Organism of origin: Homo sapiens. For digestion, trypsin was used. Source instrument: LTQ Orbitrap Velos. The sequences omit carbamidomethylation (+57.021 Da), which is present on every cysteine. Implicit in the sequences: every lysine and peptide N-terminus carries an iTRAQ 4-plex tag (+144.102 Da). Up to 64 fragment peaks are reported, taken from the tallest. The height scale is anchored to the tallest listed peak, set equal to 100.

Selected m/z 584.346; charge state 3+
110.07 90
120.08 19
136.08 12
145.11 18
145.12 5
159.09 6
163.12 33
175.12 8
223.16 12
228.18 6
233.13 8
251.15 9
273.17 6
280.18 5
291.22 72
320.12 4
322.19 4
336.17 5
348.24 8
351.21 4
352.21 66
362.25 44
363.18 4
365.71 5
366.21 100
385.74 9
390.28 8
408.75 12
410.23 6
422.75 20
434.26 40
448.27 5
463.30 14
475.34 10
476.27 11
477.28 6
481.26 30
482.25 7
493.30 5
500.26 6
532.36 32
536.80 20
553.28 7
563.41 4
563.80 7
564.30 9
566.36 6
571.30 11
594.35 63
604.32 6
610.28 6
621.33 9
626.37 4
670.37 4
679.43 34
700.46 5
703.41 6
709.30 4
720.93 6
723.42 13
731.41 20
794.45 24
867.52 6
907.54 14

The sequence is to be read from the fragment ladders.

Given a precursor m/z of 584.346 and a charge of 3+, the neutral mass equals 1750.016 Da.

Stepping through the y ions from the C-terminus, beginning from water plus a proton (19.018):
y1 291.22: +272.20 = K(+144.10)
y2 362.25: +71.03 = A
y3 475.34: +113.09 = L/I
y4 532.36: +57.02 = G
y5 679.43: +147.07 = F
y6 794.45: +115.02 = D
y7 907.54: +113.09 = L/I
Between the last y ion and the whole peptide (MH+): 843.48 = residues not identified by this step

b series, read from the N-terminus, starting from a proton (1.007):
b1 273.17: +272.16 = Q with the terminal +144.10
b2 410.23: +137.06 = H
b3 481.26: +71.03 = A
b4 594.35: +113.09 = L/I
b5 731.41: +137.06 = H

Across the two ladders, b 731.41 to the complement of y 907.54: 113.08 = L/I

Peptide match QHAIHIIDFGLAK; calc. mass 1750.013 Da. Caveat: nothing in these steps tells L from I.

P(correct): 0.99
Peak identities:
- imm. H, 110.07
- imm. F, 120.08
- tag ion, 145.11
- int(IH-CO), 223.16
- int(IH), 251.15
- b1, 273.17
- y1, 291.22
- int(DFG), 320.12
- int(HAI), 322.19
- y2, 362.25
- b5²⁺, 366.21
- b2, 410.23
- b6²⁺, 422.75
- y3, 475.34
- b3, 481.26
- y4, 532.36
- b8²⁺, 536.80
- a4, 566.36
- b4, 594.35
- y5, 679.43
- a5, 703.41
- b5, 731.41
- y6, 794.45
- y7, 907.54